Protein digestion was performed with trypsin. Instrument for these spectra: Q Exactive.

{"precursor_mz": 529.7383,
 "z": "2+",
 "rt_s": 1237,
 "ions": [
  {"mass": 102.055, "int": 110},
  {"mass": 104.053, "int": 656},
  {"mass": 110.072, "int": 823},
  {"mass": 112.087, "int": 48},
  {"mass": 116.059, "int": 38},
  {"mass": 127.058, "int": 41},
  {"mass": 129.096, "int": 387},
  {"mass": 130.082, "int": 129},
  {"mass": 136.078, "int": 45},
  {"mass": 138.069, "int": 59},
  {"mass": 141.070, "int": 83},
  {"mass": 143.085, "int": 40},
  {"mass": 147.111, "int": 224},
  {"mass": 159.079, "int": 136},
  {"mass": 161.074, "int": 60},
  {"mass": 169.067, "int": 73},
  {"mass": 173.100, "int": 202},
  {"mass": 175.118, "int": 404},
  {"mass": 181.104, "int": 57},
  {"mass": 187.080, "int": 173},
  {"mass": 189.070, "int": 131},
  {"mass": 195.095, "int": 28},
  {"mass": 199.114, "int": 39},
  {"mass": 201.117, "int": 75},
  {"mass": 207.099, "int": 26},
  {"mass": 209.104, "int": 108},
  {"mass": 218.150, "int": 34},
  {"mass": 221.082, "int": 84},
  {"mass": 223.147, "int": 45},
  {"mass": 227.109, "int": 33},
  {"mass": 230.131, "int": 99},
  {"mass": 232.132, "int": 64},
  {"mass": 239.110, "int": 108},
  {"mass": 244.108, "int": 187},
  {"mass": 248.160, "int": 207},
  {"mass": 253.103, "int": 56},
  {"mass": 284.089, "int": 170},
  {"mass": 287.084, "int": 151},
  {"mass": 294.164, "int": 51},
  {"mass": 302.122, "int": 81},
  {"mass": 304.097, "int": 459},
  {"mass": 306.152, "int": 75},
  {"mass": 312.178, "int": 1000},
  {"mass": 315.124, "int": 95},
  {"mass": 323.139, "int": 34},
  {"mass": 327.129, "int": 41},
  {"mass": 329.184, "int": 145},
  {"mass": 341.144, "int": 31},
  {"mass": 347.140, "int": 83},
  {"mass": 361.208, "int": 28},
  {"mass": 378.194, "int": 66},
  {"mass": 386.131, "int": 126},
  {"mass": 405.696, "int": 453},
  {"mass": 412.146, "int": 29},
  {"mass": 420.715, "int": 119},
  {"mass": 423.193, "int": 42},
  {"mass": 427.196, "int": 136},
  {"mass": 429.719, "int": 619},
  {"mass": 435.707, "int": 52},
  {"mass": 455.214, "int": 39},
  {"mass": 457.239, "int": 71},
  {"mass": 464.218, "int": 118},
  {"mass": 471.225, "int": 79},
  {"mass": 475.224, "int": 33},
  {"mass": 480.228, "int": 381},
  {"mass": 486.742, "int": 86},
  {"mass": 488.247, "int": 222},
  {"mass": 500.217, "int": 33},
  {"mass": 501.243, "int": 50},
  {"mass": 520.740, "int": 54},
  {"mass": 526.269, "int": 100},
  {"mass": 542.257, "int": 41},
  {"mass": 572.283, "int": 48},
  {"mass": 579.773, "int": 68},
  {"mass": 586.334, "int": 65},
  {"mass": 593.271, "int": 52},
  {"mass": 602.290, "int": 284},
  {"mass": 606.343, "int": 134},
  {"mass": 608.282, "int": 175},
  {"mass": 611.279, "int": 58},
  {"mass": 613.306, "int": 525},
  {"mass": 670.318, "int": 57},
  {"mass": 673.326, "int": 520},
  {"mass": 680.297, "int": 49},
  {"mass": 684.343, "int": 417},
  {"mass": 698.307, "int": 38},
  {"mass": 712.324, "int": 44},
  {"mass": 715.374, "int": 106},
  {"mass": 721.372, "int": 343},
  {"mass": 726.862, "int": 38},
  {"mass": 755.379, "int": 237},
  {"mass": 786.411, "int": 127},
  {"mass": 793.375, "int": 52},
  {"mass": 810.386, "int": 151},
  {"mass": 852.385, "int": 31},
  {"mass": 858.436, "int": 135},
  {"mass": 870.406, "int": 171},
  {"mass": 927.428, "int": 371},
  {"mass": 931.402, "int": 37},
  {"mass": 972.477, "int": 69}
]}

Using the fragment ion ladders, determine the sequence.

For the precursor at m/z 529.7383 in charge state 2+, the neutral mass is 1057.462 Da.

In the y series, reading runs from the C-terminus and begins at water plus a proton (19.018):
y1 175.118: +156.100 = R
y2 312.178: +137.060 = H
y4 526.269: +214.091 = a gap that may be D + V (this step gives no order)
y5 613.306: +87.037 = S
y6 684.343: +71.037 = A
y7 755.379: +71.036 = A
y8 870.406: +115.027 = D
y9 927.428: +57.022 = G
Taking the last y ion from MH+ leaves 131.04 = M

Stepping through the b ions from the N-terminus, beginning from a proton (1.007):
b2 189.070: +188.063 = a gap that may be G + M, or S + T (this step gives no order)
b3 304.097: +115.027 = D

That gives MGDAAS<214.091>HR; these steps do not settle the rest.

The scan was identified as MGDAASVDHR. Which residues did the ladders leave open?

Gap 214.091 -> VD (214.095)
Peptide mass: 1057.461 Da (calculated).

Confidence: 99%
Fragment ions:
175.12 → y(1)
312.18 → y(2)
526.27 → y(4)
613.31 → y(5)
684.34 → y(6)
755.38 → y(7)
378.19 → y(7)++
870.41 → y(8)
435.71 → y(8)++
927.43 → y(9)
464.22 → y(9)++
189.07 → b(2)
304.10 → b(3)
427.20 → y(8)-NH3++
455.21 → y(9)-H2O++
161.07 → a(2)
329.18 → int(AASV)
104.05 → immonium M
110.07 → immonium H
112.09 → immonium R-NH3